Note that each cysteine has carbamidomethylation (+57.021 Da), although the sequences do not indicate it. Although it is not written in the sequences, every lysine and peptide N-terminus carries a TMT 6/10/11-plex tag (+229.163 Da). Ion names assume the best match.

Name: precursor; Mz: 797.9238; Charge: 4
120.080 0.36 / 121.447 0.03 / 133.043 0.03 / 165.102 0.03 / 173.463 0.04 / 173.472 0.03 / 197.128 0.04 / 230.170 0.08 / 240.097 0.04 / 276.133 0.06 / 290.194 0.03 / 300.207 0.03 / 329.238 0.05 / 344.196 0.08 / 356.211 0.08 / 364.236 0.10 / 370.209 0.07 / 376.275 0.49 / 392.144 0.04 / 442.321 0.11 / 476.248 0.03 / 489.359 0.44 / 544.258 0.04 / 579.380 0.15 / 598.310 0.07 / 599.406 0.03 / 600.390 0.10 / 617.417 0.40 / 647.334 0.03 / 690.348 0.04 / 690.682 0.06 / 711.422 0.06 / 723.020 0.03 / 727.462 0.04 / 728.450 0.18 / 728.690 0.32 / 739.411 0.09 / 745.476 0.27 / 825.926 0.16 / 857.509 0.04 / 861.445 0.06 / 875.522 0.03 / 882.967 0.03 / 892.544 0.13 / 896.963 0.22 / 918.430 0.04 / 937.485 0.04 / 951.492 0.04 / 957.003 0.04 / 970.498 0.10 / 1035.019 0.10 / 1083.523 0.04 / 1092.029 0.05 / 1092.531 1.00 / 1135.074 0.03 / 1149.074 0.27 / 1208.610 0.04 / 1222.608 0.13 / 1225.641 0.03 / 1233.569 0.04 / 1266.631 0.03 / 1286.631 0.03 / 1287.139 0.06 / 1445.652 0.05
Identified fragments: 376.275 y1 +K, 489.359 y2 +L, 617.417 y3 +Q, 745.476 y4 +Q, 892.544 y5 +F, 1225.641 y19^2, 329.238 b1 +V, 442.321 b2 +I, 579.380 b3 +H, 290.194 b3^2, 739.411 b4 +C, 370.209 b4^2, 951.492 b6 +PD, 476.248 b6^2, 1266.631 b9 +TVD, 825.926 b12^2 +RLD, 861.445 b13^2 +A, 896.963 b14^2 +A, 598.310 b14^3, 970.498 b15^2 +F, 647.334 b15^3, 1035.019 b16^2 +E, 690.348 b16^3, 1092.531 b17^2 +D, 728.690 b17^3, 1149.074 b18^2 +L, 1222.608 b19^2 +F, 1286.631 b20^2 +Q, 599.406 y3-H2O, 600.390 y3-NH3, 727.462 y4-H2O, 728.450 y4-NH3, 875.522 y5-NH3, 1083.523 b17-H2O^2, 276.133 int FQ, 392.144 int FED, 120.080 imm. F, 133.043 imm. C(cam), 230.170 whole tag, 690.682 b16^3 13C, 1287.139 b20^2 13C
Candidates:
  VIHCPDTVDRLDAAFEDLFQQLK (99%)
Modifications: only the fixed ones
Formula: C137[13C]8H228N34[15N]2O42S
Theoretical neutral mass: 3187.6742 Da
Matched intensity: 85%
Cleavages seen: 17 of 22
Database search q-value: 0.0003
From protein: Lon protease homolog 2, peroxisomal (CTHT_0033370, G0S5R7)
Position in protein: 154-176
Order not fixed by the main ion series: P5-D6, T7-D9, R10-D12

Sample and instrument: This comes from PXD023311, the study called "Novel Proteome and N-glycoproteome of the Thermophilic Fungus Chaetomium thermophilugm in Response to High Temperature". The sample comes from Thermochaetoides thermophila. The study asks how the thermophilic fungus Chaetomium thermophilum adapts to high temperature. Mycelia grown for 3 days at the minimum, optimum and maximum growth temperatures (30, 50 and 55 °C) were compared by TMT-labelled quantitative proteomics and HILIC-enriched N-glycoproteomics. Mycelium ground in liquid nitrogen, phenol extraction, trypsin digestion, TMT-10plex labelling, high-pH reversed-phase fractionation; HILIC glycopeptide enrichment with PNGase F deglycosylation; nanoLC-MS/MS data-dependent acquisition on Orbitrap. Sample conditions: strain: CGMCC 3.17990; material: mycelium; medium: CCM medium; time: 3 days growth; temperature: 30, 50 and 55 °C mixed in one TMT set; fraction: 6. enzyme=trypsin. MS2 spectra: HCD, acquired on Q Exactive Plus.